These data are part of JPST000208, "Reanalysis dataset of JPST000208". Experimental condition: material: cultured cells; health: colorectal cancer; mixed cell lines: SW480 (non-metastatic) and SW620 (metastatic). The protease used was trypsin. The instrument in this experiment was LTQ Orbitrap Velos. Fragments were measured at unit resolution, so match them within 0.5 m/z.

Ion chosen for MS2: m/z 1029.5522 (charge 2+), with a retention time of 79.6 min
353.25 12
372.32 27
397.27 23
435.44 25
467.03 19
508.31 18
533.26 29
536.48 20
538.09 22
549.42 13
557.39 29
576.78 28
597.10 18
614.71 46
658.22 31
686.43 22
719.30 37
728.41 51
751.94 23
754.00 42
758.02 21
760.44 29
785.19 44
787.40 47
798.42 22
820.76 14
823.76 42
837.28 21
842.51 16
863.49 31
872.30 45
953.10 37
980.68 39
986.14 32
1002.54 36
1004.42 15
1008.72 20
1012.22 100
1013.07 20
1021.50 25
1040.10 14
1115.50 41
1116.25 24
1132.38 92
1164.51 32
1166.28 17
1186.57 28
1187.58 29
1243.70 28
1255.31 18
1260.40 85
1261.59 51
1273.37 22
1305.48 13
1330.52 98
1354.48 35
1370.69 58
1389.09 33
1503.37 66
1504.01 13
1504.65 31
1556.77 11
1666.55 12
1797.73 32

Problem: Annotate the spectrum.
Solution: {"467.03": "b6-H2O", "538.09": "b7-H2O", "686.43": "y13-H2O 2+", "751.94": "y14 2+", "785.19": "y8", "787.40": "y15 2+", "842.51": "b18 2+", "872.30": "y9", "1132.38": "y11", "1186.57": "b12", "1260.40": "y12", "1261.59": "y12 iso1", "1330.52": "b14", "1797.73": "b19"}

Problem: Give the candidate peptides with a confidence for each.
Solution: ASAALAALEKLFSGPNAANNK
Reliability: probable, 90%
Alternatives: none

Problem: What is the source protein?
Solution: Spermatid perinuclear RNA-binding protein (STRBP, Q96SI9), residues 564 to 584.